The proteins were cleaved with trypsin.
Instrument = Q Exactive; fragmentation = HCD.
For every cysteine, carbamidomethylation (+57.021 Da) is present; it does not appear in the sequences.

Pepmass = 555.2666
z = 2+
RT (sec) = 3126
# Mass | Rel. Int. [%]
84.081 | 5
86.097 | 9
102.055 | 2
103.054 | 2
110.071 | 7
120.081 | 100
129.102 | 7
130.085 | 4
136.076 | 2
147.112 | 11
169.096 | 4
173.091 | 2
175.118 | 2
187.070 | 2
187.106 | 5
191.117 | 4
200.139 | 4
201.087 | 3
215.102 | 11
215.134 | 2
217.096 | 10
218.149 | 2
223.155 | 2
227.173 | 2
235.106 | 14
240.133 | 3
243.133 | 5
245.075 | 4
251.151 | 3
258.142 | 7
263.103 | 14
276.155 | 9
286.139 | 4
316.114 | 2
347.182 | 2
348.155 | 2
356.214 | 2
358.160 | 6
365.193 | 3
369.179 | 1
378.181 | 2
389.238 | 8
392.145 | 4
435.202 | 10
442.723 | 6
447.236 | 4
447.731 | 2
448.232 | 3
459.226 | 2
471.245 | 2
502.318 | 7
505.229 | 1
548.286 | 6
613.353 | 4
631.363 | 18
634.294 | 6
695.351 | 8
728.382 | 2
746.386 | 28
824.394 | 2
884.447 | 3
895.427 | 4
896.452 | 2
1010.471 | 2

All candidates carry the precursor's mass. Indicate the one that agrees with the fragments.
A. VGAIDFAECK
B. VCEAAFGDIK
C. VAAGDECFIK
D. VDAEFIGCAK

D, sequence VDAEFIGCAK.

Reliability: 0.99
Fragment assignments:
ion	m/z
immonium K-NH3	84.081
immonium L/I	86.097
immonium E	102.055
immonium F	120.081
y1-H2O	129.102
y1-NH3	130.085
y1	147.112
int. AE-CO	173.091
int. DA	187.070
a2	187.106
y2-H2O	200.139
int. AE	201.087
b2	215.102
y2	218.149
a3	258.142
b3	286.139
int. DAE	316.114
int. AEF	348.155
y3	378.181
y4	435.202
y5	548.286
y6	695.351
y7	824.394
y8	895.427
y9	1010.471